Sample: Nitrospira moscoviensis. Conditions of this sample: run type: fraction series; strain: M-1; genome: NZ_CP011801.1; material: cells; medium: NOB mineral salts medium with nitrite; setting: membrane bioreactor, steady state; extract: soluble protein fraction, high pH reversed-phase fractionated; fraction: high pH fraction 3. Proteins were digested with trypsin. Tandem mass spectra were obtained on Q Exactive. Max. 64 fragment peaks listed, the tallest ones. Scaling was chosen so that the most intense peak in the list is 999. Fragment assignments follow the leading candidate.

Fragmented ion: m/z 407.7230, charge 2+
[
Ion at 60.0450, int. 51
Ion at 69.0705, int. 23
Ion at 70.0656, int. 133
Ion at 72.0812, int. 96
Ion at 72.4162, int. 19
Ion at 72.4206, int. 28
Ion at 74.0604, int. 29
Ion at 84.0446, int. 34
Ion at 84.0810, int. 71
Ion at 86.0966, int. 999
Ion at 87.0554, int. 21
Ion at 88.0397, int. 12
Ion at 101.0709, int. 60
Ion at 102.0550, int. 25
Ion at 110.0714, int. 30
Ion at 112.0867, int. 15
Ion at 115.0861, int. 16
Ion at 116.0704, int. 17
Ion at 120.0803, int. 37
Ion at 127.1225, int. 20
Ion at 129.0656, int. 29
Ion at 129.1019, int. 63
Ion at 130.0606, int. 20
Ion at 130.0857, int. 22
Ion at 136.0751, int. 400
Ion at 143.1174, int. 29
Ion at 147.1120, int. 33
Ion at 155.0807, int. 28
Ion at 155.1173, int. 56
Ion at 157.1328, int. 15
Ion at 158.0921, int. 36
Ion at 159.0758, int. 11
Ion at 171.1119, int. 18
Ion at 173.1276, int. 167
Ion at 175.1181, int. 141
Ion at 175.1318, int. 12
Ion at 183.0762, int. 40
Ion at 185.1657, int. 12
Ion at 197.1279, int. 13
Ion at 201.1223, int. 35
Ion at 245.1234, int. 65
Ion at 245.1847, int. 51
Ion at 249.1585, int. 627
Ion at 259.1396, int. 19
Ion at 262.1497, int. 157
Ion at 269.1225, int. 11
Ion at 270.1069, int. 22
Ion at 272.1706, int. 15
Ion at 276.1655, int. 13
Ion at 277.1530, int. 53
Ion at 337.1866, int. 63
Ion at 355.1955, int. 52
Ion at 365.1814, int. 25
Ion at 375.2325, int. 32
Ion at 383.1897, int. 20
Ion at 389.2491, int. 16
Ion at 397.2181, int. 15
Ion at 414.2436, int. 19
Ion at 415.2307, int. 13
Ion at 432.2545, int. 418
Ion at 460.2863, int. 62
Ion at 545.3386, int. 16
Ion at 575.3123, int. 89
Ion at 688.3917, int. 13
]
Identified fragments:
y1 +R: 175.12
y2 +S: 262.15
y3 +I: 375.23
y4 +G: 432.25
y5 +I: 545.34
b2 +(pyro)-QA: 183.08
b3 +S: 270.11
b4 +I: 383.19
y1-NH3: 158.09
y2-NH3: 245.12
y4-H2O: 414.24
y4-NH3: 415.23
b4-H2O: 365.18
a1: 84.04
a2: 155.08
a4: 355.20
int(IG-CO): 143.12
int(AS): 159.08
int(IG): 171.11
int(SI-CO): 173.13
int(SI): 201.12
S immonium: 60.05
L/I immonium: 86.10
Q immonium: 101.07
R-NH3 immonium: 112.09
Peptide: (pyro)-QASIGISR [almost certain, 99%]
Elemental formula: C34H59N11O12
Theoretical neutral mass: 813.4345 Da
Error: -3.7 ppm
Explained intensity: 52%
Backbone bonds with an ion: 6 of 7
Source protein: Uncharacterized protein (NITMOv2_1737, A0A0K2GC16)
Protein positions: 12-19
Organism: Nitrospira moscoviensis